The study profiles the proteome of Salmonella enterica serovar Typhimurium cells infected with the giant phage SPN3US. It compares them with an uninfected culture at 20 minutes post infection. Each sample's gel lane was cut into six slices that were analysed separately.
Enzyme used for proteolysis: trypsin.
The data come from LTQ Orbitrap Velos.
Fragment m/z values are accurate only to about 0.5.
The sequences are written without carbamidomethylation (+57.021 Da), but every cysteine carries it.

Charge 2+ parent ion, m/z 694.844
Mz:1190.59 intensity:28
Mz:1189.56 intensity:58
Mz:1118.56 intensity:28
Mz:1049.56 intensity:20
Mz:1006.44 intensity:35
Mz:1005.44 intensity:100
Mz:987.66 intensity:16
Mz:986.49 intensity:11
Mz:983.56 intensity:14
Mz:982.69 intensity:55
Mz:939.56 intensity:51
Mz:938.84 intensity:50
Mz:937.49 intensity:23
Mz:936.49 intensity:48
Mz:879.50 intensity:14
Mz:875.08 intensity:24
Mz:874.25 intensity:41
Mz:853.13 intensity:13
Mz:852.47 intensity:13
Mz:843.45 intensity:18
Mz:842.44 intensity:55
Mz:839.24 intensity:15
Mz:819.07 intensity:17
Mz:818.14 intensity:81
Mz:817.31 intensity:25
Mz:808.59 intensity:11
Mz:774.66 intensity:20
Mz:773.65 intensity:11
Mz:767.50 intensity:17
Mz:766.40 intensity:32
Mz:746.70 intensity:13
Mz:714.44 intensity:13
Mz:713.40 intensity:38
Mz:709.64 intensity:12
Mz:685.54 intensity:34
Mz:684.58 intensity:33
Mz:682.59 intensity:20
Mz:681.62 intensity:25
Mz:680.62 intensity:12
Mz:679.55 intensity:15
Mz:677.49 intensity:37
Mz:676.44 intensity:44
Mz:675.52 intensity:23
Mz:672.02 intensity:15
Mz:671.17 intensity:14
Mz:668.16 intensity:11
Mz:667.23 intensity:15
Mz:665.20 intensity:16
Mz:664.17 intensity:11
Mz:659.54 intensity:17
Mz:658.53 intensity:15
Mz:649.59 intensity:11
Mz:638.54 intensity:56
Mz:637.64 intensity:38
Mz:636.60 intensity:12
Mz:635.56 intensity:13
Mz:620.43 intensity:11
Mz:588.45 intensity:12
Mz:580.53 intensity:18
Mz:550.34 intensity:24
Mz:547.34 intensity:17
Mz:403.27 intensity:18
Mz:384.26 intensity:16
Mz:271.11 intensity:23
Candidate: AQALYEYFVER
Match probability: 99%
Modifications: none; Formula: C65H93N15O19; Monoisotopic mass: 1387.6772 Da; Measured neutral mass: 1387.673 Da
Fragment assignments:
m/z 403.27: y3
m/z 550.34: y4
m/z 713.40: y5
m/z 842.44: y6
m/z 1005.44: y7
m/z 1118.56: y8
m/z 1189.56: y9
m/z 659.54: y10²⁺
m/z 271.11: b3
m/z 384.26: b4
m/z 547.34: b5
m/z 676.44: b6
m/z 986.49: b8
m/z 685.54: precursor-H2O²⁺
m/z 714.44: y5 iso1
m/z 843.45: y6 iso1
m/z 1006.44: y7 iso1
m/z 1190.59: y9 iso1